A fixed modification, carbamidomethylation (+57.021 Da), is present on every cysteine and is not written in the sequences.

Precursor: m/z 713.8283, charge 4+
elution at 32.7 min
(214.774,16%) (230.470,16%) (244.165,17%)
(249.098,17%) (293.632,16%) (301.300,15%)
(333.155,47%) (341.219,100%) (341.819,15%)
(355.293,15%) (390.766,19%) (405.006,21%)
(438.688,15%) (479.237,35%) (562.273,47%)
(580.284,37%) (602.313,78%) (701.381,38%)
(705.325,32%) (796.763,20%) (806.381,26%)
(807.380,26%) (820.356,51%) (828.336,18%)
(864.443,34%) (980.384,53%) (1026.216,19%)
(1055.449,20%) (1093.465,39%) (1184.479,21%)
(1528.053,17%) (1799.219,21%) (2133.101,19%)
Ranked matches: {"HQAAATPEPPQKDDDEEEYVSSSPPK": "fairly confident, 90%"}
PTMs: none
Precursor mass error: +2.0 ppm
Intensity explained: 46%
Bonds covered: 8 of 25
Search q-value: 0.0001
Source protein: Death-associated protein (DAP1, E6ZIF3)
Organism: Dicentrarchus labrax
Order taken from the database: H1-A5, P7-E8, P9-E18, P25-K26
What each peak is: 244.165 -> y(2), 249.098 -> b(2)-NH3, 341.219 -> y(3), 479.237 -> b(5), 562.273 -> b(6)-H2O, 580.284 -> b(6), 602.313 -> y(6), 701.381 -> y(7), 806.381 -> b(8), 807.380 -> b(8) M+1, 864.443 -> y(8)

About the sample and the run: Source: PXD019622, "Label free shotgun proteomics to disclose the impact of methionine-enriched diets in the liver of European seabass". This sample is of Dicentrarchus labrax origin. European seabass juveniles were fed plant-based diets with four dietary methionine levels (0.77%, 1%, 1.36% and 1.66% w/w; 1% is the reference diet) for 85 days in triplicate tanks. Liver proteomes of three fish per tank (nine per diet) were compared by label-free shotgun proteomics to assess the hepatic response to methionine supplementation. Sample conditions: material: liver; time: 85 days of feeding. The proteins had been digested by trypsin. The experiment used Q Exactive as its mass spectrometer.